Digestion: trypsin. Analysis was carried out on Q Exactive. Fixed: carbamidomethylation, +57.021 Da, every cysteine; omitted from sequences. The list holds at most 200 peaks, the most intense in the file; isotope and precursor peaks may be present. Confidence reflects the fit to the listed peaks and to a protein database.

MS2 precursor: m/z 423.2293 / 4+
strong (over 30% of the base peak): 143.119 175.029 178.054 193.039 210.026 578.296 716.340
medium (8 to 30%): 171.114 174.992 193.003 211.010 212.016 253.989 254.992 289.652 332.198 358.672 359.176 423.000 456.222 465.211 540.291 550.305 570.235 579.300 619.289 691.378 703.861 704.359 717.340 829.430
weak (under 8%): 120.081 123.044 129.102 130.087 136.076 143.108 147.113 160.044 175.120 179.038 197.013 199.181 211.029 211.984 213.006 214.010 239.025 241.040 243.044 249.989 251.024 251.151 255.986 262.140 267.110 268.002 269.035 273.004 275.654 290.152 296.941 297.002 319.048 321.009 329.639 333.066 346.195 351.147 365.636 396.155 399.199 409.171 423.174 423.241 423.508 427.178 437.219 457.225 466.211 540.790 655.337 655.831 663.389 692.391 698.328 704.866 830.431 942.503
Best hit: IGIPTEHLLPYGHDK
Probability correct: 0.99
Modified residues: none | Calculated monoisotopic mass: 1688.8886 Da | Mass error: -0.3 ppm | Matched intensity: 48% | Backbone bonds with an ion: 12 of 14 | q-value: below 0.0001
Assignments:
147.11 y1
262.14 y2
399.20 y3
456.22 y4
619.29 y5
716.34 y6
358.67 y6++
829.43 y7
942.50 y8
540.29 y9++
655.34 y11++
437.22 y11+++
703.86 y12++
171.11 b2
129.10 y1-H2O
130.09 y1-NH3
698.33 y6-H2O
143.12 a2
465.21 int(PTEH)
570.24 int(PYGHD)
578.30 int(PTEHL)
691.38 int(PTEHLL)
136.08 immonium Y
359.18 y6++ M+1
457.23 y4 M+1
466.21 int(PTEH) M+1
540.79 y9++ M+1
579.30 int(PTEHL) M+1
704.36 y12++ M+1
704.87 y12++ M+2
717.34 y6 M+1
830.43 y7 M+1